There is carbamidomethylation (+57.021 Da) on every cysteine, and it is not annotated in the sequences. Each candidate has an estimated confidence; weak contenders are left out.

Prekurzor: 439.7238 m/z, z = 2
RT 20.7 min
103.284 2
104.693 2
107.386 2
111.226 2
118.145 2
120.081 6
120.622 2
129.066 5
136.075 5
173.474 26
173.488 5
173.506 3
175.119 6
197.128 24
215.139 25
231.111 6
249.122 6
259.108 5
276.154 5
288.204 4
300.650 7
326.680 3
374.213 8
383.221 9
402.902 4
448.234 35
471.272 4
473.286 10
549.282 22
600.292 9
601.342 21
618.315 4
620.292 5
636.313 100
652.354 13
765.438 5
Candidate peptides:
  EISTCIR 99%
Modifications: only the fixed ones
Molecular formula: C35H63N11O13S
Mass error: +0.3 ppm
Explained intensity: 48%
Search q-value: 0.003
Measured neutral mass: 877.433 Da
Peptide ends: one end was not made by the enzyme
Peak labels:
103.284 2 (?)
104.693 2 (?)
107.386 2 (?)
111.226 2 (?)
118.145 2 (?)
120.081 6 (?)
120.622 2 (?)
129.066 5 (?)
136.075 5 (?)
173.474 26 (?)
173.488 5 (?)
173.506 3 (?)
175.119 6 (y1)
197.128 24 (?)
215.139 25 (a2)
231.111 6 (?)
249.122 6 (?)
259.108 5 (?)
276.154 5 (?)
288.204 4 (y2)
300.650 7 (?)
326.680 3 (?)
374.213 8 (?)
383.221 9 (?)
402.902 4 (?)
448.234 35 (y3)
471.272 4 (?)
473.286 10 (?)
549.282 22 (y4)
600.292 9 (?)
601.342 21 (?)
618.315 4 (?)
620.292 5 (?)
636.313 100 (y5)
652.354 13 (?)
765.438 5 (?)

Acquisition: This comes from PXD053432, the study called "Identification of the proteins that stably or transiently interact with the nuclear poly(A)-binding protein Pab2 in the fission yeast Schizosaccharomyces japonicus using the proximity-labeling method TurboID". Sample source (organism): Schizosaccharomyces japonicus. Recorded for this sample: material: vegetative cells; genotype: parental strain (untagged); treatment: no bait (parental control); extract: streptavidin enrichment of biotinylated proteins. The protein sample was treated with trypsin for digestion. Mass spectrometer: Orbitrap Fusion. Fragmentation method: HCD.